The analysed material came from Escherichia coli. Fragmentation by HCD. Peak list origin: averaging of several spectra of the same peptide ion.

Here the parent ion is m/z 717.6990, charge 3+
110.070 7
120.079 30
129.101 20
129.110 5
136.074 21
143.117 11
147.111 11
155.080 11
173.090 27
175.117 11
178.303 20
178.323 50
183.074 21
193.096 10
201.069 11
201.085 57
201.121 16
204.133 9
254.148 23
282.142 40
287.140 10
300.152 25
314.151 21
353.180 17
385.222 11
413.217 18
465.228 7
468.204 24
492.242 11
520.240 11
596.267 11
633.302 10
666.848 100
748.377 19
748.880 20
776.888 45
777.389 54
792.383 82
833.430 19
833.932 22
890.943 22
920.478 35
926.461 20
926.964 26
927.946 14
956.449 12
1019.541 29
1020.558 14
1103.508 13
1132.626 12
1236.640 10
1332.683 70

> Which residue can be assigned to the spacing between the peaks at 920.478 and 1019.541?
Observed difference: 99.063. Matching residue: valine (V). Residue mass: 99.068.

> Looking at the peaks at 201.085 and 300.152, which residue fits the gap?
With a residue mass of 99.068, valine (V) matches the gap of 99.067.

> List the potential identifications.
EAVADIGYPCIVKPVMSSSGK
Confidence: high
Runners-up: nothing close

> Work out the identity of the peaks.
* 129.101 = y1-H2O
* 136.074 = imm Y
* 147.111 = y1
* 173.090 = a2
* 183.074 = b2-H2O
* 201.069 = internal PC
* 201.085 = b2
* 204.133 = y2
* 282.142 = b3-H2O
* 300.152 = b3
* 314.151 = internal PCI
* 353.180 = b4-H2O
* 413.217 = internal PCIV
* 465.228 = y5
* 468.204 = b5-H2O
* 596.267 = y6
* 666.848 = y13++
* 748.377 = y14++
* 748.880 = y14++ iso1
* 776.888 = y15++
* 777.389 = y15++ iso1
* 792.383 = y8
* 833.430 = y16++
* 833.932 = y16++ iso1
* 890.943 = y17++
* 920.478 = y9
* 926.461 = y18++
* 926.964 = y18++ iso1
* 1019.541 = y10
* 1020.558 = y10 iso1
* 1132.626 = y11
* 1332.683 = y13

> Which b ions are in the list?
b2 and b3.

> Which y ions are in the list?
y1, y2, y5, y6, y8, y9, y10, y11, y13, y14, y15, y16, y17 and y18.

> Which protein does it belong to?
Formate-dependent phosphoribosylglycinamide formyltransferase (purT, P33221), residues 143 to 163.